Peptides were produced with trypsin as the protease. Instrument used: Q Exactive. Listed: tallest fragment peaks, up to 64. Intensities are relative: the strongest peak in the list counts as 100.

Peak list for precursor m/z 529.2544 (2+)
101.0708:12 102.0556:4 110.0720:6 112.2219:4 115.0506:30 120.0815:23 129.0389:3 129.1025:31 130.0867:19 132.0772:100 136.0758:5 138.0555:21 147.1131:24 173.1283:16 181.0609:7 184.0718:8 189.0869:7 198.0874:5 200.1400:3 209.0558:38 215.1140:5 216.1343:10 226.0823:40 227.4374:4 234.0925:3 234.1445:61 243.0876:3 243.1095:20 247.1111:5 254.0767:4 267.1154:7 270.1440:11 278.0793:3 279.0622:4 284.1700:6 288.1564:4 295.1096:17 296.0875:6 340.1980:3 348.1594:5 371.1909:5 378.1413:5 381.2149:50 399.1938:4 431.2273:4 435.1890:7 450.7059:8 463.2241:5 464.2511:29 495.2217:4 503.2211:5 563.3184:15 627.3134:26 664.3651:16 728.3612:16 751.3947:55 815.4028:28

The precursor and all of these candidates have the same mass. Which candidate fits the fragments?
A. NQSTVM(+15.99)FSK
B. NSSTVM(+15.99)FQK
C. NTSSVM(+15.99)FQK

Choose A, NQSTVM(+15.99)FSK. The counts of b and y ions that match are 7 for A, 1 for B and 1 for C.

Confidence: 99%
Peak labels:
* 101.07 = imm Q
* 120.08 = imm F
* 129.10 = y1-H2O
* 130.09 = y1-NH3
* 147.11 = y1
* 215.11 = a2
* 216.13 = y2-H2O
* 226.08 = b2-NH3
* 234.14 = y2
* 243.11 = b2
* 270.14 = int. STV-H2O
* 288.16 = int. STV
* 348.16 = int. TVM(+15.99)
* 381.21 = y3
* 399.19 = y7-H2O^2
* 435.19 = int. STVM(+15.99)
* 463.22 = y8-H2O^2
* 464.25 = y4-CH4SO
* 563.32 = y5-CH4SO
* 627.31 = y5
* 664.37 = y6-CH4SO
* 728.36 = y6
* 751.39 = y7-CH4SO
* 815.40 = y7